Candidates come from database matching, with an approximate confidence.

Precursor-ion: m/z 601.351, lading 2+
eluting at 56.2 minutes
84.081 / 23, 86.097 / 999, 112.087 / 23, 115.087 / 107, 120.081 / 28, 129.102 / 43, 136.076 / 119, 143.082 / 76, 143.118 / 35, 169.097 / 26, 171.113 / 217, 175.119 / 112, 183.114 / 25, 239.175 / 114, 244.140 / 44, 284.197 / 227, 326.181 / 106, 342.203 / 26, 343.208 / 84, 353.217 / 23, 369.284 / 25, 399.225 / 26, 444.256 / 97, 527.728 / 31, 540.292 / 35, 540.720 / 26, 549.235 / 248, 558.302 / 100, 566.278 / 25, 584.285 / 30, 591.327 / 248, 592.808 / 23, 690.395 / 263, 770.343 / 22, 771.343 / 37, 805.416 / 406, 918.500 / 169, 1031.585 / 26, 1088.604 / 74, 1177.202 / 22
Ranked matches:
1) IGLLDVFTPAR - 99%
Mods: none
Chemical formula: C56H92N14O15
Bond coverage: 9 of 10
From protein: Mitogen-activated protein kinase 14 (MAPK14, Q16539)
Species: Homo sapiens
Stretches of unproven order: P9-A10
Peak identities:
84.081 / 23 (unassigned), 86.097 / 999 (Imm-L/I), 112.087 / 23 (Imm-R-NH3), 115.087 / 107 (unassigned), 120.081 / 28 (Imm-F), 129.102 / 43 (unassigned), 136.076 / 119 (unassigned), 143.082 / 76 (unassigned), 143.118 / 35 (a(2)), 169.097 / 26 (internal-PA), 171.113 / 217 (b(2)), 175.119 / 112 (y(1)), 183.114 / 25 (unassigned), 239.175 / 114 (unassigned), 244.140 / 44 (unassigned), 284.197 / 227 (b(3)), 326.181 / 106 (y(3)-NH3), 342.203 / 26 (internal-LLD), 343.208 / 84 (y(3)), 353.217 / 23 (unassigned), 369.284 / 25 (unassigned), 399.225 / 26 (internal-GLLD), 444.256 / 97 (y(4)), 527.728 / 31 (unassigned), 540.292 / 35 (unassigned), 540.720 / 26 (unassigned), 549.235 / 248 (unassigned), 558.302 / 100 (unassigned), 566.278 / 25 (unassigned), 584.285 / 30 (unassigned), 591.327 / 248 (y(5)), 592.808 / 23 (unassigned), 690.395 / 263 (y(6)), 770.343 / 22 (unassigned), 771.343 / 37 (unassigned), 805.416 / 406 (y(7)), 918.500 / 169 (y(8)), 1031.585 / 26 (y(9)), 1088.604 / 74 (y(10)), 1177.202 / 22 (unassigned)

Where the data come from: The sample under study is from Homo sapiens. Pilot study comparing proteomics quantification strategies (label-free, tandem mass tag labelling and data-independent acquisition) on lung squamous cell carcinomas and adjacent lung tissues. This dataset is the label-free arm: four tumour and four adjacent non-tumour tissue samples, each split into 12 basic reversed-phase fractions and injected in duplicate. Recorded for this sample: material: lung tissue; clinical group: lung squamous cell carcinoma tumor; method: label-free LC-MS/MS, Q Exactive, basic reversed-phase fractionation; fraction: bRPLC fraction 07. The fragmentation method was HCD.